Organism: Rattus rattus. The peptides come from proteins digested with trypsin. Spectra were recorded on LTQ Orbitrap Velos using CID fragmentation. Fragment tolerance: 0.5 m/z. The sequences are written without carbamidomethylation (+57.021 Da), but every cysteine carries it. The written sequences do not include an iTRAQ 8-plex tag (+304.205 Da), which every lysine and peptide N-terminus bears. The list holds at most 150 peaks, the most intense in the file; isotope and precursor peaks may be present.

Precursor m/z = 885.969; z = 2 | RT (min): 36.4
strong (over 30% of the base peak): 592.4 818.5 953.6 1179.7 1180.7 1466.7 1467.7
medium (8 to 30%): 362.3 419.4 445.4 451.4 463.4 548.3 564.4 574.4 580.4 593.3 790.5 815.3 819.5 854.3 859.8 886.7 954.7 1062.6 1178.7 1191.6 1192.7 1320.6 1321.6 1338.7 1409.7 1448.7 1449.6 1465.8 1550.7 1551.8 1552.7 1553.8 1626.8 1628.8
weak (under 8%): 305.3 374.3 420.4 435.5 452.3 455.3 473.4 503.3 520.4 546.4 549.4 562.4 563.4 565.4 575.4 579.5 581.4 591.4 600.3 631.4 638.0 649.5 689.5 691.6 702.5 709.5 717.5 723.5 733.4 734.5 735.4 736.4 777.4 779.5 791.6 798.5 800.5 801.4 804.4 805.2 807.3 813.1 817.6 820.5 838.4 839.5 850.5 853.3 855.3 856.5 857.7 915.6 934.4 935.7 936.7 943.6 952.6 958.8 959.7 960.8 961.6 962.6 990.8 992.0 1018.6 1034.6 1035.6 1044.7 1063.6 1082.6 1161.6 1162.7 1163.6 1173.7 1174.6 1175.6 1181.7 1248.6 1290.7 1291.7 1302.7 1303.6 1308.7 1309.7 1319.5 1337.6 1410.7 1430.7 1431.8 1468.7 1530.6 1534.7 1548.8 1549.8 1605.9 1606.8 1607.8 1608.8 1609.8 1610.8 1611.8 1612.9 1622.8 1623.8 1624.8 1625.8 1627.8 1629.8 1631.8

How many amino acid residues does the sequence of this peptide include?
A total of 10 residues.

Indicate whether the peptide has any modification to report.
Modifications to report: none.

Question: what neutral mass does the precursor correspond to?
It comes to 1769.923 Da, via (m/z − 1.00728) × 2.

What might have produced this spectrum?
* GTEPEPFEEK	confident

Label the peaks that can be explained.
1179.7 = y(7) | 592.4 = b(3) | 818.5 = b(5) | 953.6 = y(5) | 1180.7 = y(7) iso1 | 954.7 = y(5) iso1 | 451.4 = y(1) | 1320.6 = b(9) | 1191.6 = b(8) | 564.4 = a(3) | 574.4 = b(3)-H2O | 580.4 = y(2) | 463.4 = b(2) | 445.4 = b(2)-H2O | 819.5 = b(5) iso1 | 593.3 = b(3) iso1 | 1321.6 = b(9) iso1 | 362.3 = b(1) | 1062.6 = b(7) | 790.5 = a(5) | 1409.7 = y(9) | 1192.7 = b(8) iso1 | 800.5 = b(5)-H2O | 1308.7 = y(8) | 709.5 = y(3) | 1063.6 = b(7) iso1 | 1291.7 = y(8)-NH3 | 1290.7 = y(8)-H2O | 1309.7 = y(8) iso1 | 1410.7 = y(9) iso1 | 689.5 = b(4) | 856.5 = y(4) | 1302.7 = b(9)-H2O | 1044.7 = b(7)-H2O | 581.4 = y(2) iso1 | 452.3 = y(1) iso1 | 1082.6 = y(6) | 801.4 = b(5)-H2O iso1 | 1303.6 = b(9)-H2O iso1 | 935.7 = y(5)-H2O | 575.4 = b(3)-H2O iso1 | 1173.7 = b(8)-H2O | 915.6 = b(6)